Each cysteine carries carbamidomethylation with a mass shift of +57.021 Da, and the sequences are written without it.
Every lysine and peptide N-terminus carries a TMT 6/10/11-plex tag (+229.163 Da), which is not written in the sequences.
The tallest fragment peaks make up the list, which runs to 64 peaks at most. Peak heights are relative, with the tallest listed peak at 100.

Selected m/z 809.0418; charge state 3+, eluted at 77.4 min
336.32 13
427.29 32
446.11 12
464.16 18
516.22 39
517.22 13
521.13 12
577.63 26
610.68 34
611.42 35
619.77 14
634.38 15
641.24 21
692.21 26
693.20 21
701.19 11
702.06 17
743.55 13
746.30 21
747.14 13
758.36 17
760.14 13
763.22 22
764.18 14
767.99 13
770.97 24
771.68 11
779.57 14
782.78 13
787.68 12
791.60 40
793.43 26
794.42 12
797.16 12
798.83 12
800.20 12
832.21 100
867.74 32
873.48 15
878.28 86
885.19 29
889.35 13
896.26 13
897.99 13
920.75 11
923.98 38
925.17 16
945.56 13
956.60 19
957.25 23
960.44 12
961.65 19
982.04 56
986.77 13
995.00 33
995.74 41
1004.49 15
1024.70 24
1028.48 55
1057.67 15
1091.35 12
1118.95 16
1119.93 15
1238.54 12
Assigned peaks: y3 (336.32); y4 (464.16); b10^2+ (619.77); y6 or b11-H2O^2+ (692.21); b12^2+ (758.36); y7 (763.22); y7 isotope (764.18); b13^2+ (832.21); b14^2+ (867.74); b7 (889.35); b8 (1004.49); y9 (1024.70); b9 (1091.35); b18^2+ (1118.95); b10 (1238.54)
Peptide: ETASGDVDSFYNFADIQM(ox)GI
Chance of being right: 0.90
Theoretical neutral mass: 2424.0994 Da; Mass error: +1.7 ppm; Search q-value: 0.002; Species: Homo sapiens; Measured neutral mass: 2424.104 Da; Order not shown by the fragments: E1-V7, D15-I16, G19-I20

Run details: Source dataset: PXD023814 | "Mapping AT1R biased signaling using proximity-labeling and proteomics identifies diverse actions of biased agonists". Species of origin: Homo sapiens. The study maps proteins near the angiotensin II type 1 receptor (AT1R) after stimulation with six ligands of different bias (full agonist, partial agonist, G protein-biased and beta-arrestin-biased agonists) at 90 s, 10 min and 60 min, using APEX peroxidase proximity labeling in receptor-overexpressing cells. Biotinylated proteins were enriched and quantified by multiplexed TMT proteomics, with four independent experiments per time point. Conditions of this sample: material: cells (streptavidin-enriched proximity-labeled proteins); genotype: doxycycline-inducible AT1R-APEX overexpression; extract: biotin-streptavidin enrichment; method: TMT multiplexed labeling, Orbitrap. Protein cleavage by trypsin. Fragmentation type: CID. Expect fragment mass errors of up to 0.5 m/z.